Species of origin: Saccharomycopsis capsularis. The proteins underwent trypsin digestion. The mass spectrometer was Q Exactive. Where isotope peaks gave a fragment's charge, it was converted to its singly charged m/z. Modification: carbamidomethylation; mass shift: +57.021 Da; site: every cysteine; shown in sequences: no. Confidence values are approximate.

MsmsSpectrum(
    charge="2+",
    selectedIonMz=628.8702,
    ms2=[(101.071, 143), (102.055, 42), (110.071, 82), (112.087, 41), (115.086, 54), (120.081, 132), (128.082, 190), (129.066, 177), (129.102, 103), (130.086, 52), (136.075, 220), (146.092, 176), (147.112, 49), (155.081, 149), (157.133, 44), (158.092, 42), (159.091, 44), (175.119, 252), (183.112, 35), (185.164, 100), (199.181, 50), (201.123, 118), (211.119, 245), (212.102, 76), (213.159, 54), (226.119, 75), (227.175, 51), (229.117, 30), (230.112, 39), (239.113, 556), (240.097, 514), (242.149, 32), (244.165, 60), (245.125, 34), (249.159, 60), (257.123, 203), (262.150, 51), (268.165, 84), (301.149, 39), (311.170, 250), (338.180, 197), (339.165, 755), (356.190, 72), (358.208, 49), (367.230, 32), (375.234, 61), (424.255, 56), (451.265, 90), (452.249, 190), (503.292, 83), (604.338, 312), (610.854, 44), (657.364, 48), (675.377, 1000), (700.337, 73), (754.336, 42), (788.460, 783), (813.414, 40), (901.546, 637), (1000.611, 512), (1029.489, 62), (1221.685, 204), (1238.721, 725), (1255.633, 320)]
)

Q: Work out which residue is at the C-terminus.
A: It is arginine (R).

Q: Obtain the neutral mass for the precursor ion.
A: The m/z less the proton mass (1.00728), all multiplied by 2, is 1255.726 Da.

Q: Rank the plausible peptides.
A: QQVLLATQLSR, secure

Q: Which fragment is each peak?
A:
- 675.377: y6
- 788.460: y7
- 339.165: b3-NH3
- 901.546: y8
- 239.113: b2-H2O
- 240.097: b2-NH3
- 1000.611: y9
- 604.338: y5
- 175.119: y1
- 257.123: b2
- 338.180: b3-H2O
- 452.249: b4-NH3
- 101.071: a1
- 201.123: int. LS
- 185.164: int. VL-CO
- 451.265: b4-H2O
- 503.292: y4
- 212.102: int. TQ-H2O
- 356.190: b3
- 375.234: y3
- 213.159: int. VL
- 262.150: y2
- 227.175: int. LL
- 199.181: int. LL-CO
- 358.208: y3-NH3
- 657.364: y6-H2O
- 158.092: y1-NH3
- 112.087: R-NH3 immonium
- 301.149: int. ATQ
- 230.112: int. TQ
- 183.112: int. LS-H2O
- 245.125: y2-NH3
- 242.149: int. QL

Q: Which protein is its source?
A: T-complex protein 1 subunit epsilon (DASC09_047060, A0AAV5QS21, Saccharomycopsis crataegensis), residues 543 to 553.

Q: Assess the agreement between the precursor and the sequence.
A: Against the calculated m/z of 628.8697, the error is +0.8 ppm.

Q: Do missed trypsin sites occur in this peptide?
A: Zero.